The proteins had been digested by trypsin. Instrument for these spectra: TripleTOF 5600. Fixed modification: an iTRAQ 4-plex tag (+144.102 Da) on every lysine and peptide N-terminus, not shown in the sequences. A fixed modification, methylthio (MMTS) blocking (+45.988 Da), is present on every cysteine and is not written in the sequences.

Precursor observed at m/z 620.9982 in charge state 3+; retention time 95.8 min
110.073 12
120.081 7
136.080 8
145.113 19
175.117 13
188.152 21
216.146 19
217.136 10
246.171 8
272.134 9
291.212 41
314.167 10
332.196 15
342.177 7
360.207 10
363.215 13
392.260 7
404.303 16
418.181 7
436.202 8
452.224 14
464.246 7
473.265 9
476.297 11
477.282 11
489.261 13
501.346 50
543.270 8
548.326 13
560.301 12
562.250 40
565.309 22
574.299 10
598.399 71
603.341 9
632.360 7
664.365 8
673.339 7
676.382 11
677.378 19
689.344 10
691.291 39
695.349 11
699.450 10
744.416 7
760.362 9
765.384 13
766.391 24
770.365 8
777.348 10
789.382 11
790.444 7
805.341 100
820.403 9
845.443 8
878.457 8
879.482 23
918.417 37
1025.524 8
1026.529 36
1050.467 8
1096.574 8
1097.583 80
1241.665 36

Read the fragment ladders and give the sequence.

Precursor m/z = 620.9982, charge = 3+, neutral mass = 1859.973 Da.

y ions in order from the C-terminus, measured from water plus a proton (19.018):
y1 291.212: +272.194 = K(+144.10)
y2 404.303: +113.091 = L/I
y3 501.346: +97.043 = P
y4 598.399: +97.053 = P
y5 699.450: +101.051 = T
MH+ exceeds the last y ion by 1161.53, corresponding to a stretch that the mass alone does not identify

Starting from a proton (1.007), the b series reads from the N-terminus:
b1 216.146: +215.139 = A with the terminal +144.10
b3 360.207: +144.061 = a gap that could be G + S
b5 562.250: +202.043 = a gap that could be D + S
b6 691.291: +129.041 = E
b7 805.341: +114.050 = N
b8 918.417: +113.076 = L/I

Across the two ladders, b 918.417 to the complement of y 699.450: 244.12 = a gap that could be F + P, or L/I + M

These singly charged ions give only part of the sequence: A[144.061 Da][202.043 Da]ENL[244.12 Da]TPPLK. I and L are not distinguished.

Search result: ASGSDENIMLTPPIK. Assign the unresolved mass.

144.061: SG, 144.053 by calculation
202.043: SD, 202.059 by calculation
244.12: ML, 244.125 by calculation
Peptide mass: 1859.991 Da (calculated).

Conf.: 99%
Explained peaks:
188.152: a1+
216.146: b1+
291.212: y1+
332.196: a3+
360.207: b3+
404.303: y2+
501.346: y3+
562.250: b5+
598.399: y4+
691.291: b6+
699.450: y5+
777.348: a7+
805.341: b7+
918.417: b8+